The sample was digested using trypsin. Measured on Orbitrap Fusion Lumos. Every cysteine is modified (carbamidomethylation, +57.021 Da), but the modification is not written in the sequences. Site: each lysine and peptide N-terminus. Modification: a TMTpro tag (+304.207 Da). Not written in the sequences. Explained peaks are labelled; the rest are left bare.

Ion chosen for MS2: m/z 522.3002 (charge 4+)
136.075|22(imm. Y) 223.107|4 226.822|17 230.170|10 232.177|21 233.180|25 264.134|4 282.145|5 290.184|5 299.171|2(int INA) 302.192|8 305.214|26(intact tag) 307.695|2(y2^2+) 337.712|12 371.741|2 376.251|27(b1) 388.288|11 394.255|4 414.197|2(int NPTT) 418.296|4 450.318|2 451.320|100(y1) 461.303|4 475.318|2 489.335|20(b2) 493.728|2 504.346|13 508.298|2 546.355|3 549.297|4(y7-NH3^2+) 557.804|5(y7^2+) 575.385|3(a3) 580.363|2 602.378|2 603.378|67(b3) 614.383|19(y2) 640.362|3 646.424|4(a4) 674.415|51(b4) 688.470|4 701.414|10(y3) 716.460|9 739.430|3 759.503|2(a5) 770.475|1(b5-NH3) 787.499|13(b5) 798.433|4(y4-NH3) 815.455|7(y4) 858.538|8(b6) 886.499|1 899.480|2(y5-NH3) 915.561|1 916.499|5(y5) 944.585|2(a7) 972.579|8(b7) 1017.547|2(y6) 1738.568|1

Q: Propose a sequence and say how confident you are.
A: AINALANPTTNSYK, secure, 99%

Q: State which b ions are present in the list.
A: b1, b2, b3, b4, b5, b6 and b7.

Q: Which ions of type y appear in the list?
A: y1, y2, y3, y4, y5, y6 and y7.

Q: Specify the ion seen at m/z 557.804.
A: The signal at m/z 557.804 is annotated y7^2+: the last 7 residues (PTTNSYK), charge 2+.

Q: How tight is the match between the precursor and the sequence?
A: The calculated value is m/z 522.3002, and the resulting error is +0.1 ppm.